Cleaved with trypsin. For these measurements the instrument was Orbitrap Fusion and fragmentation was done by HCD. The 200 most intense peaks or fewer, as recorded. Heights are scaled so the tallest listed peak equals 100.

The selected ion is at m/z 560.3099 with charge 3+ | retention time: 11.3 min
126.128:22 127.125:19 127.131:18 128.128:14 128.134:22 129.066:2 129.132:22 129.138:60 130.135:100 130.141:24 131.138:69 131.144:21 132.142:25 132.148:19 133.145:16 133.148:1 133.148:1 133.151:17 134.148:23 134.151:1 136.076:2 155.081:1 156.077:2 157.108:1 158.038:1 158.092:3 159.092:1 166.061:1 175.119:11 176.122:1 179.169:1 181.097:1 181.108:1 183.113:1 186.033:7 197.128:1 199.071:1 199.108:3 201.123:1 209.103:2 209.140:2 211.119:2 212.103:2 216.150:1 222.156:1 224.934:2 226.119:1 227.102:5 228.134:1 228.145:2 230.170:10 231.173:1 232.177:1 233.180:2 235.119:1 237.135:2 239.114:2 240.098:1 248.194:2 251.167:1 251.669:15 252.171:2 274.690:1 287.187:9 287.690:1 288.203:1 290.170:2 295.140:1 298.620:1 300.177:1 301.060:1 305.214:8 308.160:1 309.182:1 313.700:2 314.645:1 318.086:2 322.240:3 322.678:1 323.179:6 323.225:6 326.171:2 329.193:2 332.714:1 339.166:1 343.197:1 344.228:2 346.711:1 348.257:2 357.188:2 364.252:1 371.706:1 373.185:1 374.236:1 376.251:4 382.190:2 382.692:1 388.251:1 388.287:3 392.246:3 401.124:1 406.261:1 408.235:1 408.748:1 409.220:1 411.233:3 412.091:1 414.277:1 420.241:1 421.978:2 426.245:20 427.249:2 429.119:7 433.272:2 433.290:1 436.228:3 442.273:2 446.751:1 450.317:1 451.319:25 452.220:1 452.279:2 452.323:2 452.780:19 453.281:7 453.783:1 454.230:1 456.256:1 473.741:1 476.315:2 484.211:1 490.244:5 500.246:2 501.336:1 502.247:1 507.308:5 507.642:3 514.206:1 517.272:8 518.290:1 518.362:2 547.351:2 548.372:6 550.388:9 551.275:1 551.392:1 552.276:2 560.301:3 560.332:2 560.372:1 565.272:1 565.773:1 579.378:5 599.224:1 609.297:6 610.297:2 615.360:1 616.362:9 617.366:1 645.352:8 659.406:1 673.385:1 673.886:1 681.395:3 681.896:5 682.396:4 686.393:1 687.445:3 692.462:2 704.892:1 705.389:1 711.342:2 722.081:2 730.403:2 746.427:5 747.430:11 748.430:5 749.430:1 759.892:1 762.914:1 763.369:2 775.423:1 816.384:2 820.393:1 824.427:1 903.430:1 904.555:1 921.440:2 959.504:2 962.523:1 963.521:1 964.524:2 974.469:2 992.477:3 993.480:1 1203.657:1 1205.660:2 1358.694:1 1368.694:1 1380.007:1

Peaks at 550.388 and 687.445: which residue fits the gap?
It works out to 137.057, which fits histidine (H) (residue mass 137.059).

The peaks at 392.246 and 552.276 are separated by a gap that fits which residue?
Difference 160.030, in line with cysteine (C) with carbamidomethylation (residue mass 160.031).

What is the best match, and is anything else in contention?
(tmtpro)-SC(cam)GPGGTAHVK(tmtpro)
Reliability: confident

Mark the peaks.
reporter 126.128
reporter 127.125
reporter 127.131
reporter 128.128
reporter 128.134
reporter 129.132
reporter 129.138
reporter 130.135
reporter 130.141
reporter 131.138
reporter 131.144
reporter 132.142
reporter 132.148
reporter 133.145
reporter 133.148
reporter 133.148
reporter 133.151
reporter 134.148
reporter 134.151
cleaved tag 305.214
y(3)++ 344.228
a(1) 364.252
b(1) 392.246
y(1) 451.319
y(1) iso1 452.323
y(2) 550.388
y(2) iso1 551.392
b(2) 552.276
b(9)++ 565.272
b(9)++ iso1 565.773
b(3) 609.297
b(3) iso1 610.297
y(3) 687.445
b(5) 763.369
b(6) 820.393
b(7)-H2O 903.430
b(7) 921.440
b(8)-H2O 974.469
b(8) 992.477
b(8) iso1 993.480

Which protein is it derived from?
ubiquitinyl hydrolase 1 (Usp31, D3ZU27), residues 541 to 551.

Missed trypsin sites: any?
None present.

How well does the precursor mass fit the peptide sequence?
A theoretical m/z of 560.3112 puts the error at -2.3 ppm.

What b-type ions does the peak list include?
b1, b2, b3, b5, b6, b7, b8 and b9.